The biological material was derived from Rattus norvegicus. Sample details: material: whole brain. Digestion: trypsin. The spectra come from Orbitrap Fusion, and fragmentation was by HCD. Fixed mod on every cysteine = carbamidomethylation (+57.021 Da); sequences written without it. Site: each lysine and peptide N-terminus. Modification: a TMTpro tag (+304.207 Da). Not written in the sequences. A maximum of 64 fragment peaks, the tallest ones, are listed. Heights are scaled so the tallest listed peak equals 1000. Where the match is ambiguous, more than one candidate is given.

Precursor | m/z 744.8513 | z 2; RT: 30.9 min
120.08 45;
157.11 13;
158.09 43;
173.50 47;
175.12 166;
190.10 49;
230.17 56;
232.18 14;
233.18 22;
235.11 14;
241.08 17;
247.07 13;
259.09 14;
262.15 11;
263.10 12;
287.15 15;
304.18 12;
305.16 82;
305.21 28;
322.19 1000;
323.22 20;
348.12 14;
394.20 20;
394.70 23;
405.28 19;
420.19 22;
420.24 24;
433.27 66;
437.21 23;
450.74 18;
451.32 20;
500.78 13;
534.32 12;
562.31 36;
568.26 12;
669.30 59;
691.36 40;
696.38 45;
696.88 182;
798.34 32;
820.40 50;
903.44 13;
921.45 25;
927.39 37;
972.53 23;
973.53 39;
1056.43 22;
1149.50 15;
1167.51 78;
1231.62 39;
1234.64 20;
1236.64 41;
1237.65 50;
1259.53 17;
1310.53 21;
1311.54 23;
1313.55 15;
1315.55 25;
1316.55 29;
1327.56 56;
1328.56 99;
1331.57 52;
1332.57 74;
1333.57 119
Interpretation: QEEETMDFR (confidence 99%)
Organism: Rattus norvegicus; Precursor neutral mass: 1487.688 Da; Residues whose order the peaks leave open: none
What each peak is:
* 322.19 = y2
* 175.12 = y1
* 305.16 = y2-17
* 1167.51 = b7
* 433.27 = b1
* 669.30 = y5
* 820.40 = b4
* 120.08 = imm. F
* 158.09 = y1-17
* 691.36 = b3
* 927.39 = y7
* 562.31 = b2
* 798.34 = y6
* 305.21 = cleaved tag
* 921.45 = b5
* 437.21 = y3
* 420.19 = y3-17
* 1056.43 = y8
* 405.28 = a1
* 241.08 = internal EE-18
* 1149.50 = b7-18
* 235.11 = internal DF-28
* 259.09 = internal EE
* 348.12 = internal TMD
* 157.11 = y1-18
* 903.44 = b5-18
* 247.07 = internal MD
* 534.32 = a2
* 568.26 = y4
* 304.18 = y2-18
* 263.10 = internal DF